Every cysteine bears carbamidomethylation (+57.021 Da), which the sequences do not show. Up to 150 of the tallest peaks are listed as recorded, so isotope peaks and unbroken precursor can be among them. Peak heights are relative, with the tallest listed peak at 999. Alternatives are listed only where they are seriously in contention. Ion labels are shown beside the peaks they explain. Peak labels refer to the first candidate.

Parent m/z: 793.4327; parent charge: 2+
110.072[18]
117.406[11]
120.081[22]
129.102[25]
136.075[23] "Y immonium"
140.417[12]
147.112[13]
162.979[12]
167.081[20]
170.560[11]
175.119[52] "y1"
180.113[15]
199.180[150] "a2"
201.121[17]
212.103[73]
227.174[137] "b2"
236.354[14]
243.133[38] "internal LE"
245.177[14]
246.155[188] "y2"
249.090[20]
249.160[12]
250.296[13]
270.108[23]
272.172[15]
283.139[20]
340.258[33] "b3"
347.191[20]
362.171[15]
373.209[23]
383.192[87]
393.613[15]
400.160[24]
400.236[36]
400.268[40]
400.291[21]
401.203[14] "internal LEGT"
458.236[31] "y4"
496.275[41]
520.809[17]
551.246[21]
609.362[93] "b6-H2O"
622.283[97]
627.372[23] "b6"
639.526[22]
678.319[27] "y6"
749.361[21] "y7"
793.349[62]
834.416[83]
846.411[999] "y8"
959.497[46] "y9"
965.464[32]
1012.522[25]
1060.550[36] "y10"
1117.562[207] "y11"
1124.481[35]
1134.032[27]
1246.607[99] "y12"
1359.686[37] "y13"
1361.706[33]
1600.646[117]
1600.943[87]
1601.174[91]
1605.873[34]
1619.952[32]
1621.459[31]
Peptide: LILEGTIPAGYPDAR (0.99)
Mods: none
Monoisotopic mass: 1584.8512 Da
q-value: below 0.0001
Precursor neutral mass: 1584.851 Da
Order not fixed by the main ion series: G10-Y11, P12-D13

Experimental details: The sample was prepared from Schistosoma mansoni. Sample conditions: material: esophageal fragment of adult worm; time: adult, 45 days after mouse infection. The proteins had been digested by trypsin. Acquisition was done on Q Exactive HF.